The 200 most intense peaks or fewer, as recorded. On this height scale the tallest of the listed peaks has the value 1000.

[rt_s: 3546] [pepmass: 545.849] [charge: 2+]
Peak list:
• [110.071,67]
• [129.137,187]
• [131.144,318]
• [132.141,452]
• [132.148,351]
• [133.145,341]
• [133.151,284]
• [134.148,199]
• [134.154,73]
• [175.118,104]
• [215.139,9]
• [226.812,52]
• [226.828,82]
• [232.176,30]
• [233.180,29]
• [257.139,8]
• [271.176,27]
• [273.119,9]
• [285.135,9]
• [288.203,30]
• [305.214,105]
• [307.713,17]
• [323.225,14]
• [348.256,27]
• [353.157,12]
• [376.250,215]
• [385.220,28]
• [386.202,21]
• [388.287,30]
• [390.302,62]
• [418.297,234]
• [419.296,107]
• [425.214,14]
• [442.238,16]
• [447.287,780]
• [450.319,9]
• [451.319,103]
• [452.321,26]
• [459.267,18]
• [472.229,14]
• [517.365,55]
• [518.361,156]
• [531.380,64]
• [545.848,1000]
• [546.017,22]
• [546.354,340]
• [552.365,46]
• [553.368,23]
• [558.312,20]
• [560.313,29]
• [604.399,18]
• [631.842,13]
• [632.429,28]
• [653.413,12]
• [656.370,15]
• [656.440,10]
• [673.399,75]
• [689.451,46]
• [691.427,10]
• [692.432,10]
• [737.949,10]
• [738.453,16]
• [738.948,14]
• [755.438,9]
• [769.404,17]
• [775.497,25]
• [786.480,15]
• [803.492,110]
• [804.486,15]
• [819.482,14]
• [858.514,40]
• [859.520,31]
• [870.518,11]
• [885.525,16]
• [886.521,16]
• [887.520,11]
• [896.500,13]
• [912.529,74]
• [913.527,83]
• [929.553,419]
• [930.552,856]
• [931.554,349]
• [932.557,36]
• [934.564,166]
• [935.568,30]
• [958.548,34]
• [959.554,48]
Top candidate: (+304.21)-ILTGNIR
Reliability: confident
Theoretical neutral mass: 1089.6831 Da | Backbone bonds with an ion: 6 of 6 | Observed mass: 1089.683 Da
Peak identities: 129.137 = reporter ion, 131.144 = reporter ion, 132.141 = reporter ion, 132.148 = reporter ion, 133.145 = reporter ion, 133.151 = reporter ion, 134.148 = reporter ion, 134.154 = reporter ion, 175.118 = y1, 271.176 = y2-NH3, 288.203 = y2, 305.214 = intact tag, 385.220 = y3-NH3, 390.302 = a1, 418.297 = b1, 442.238 = y4-NH3, 459.267 = y4, 531.380 = b2, 545.848 = precursor²⁺, 546.354 = precursor²⁺ 13C, 560.313 = y5, 632.429 = b3, 656.370 = y6-NH3, 673.399 = y6, 689.451 = b4, 775.497 = a5, 803.492 = b5

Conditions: Proteolysis was carried out with trypsin. Measured on Orbitrap Fusion Lumos.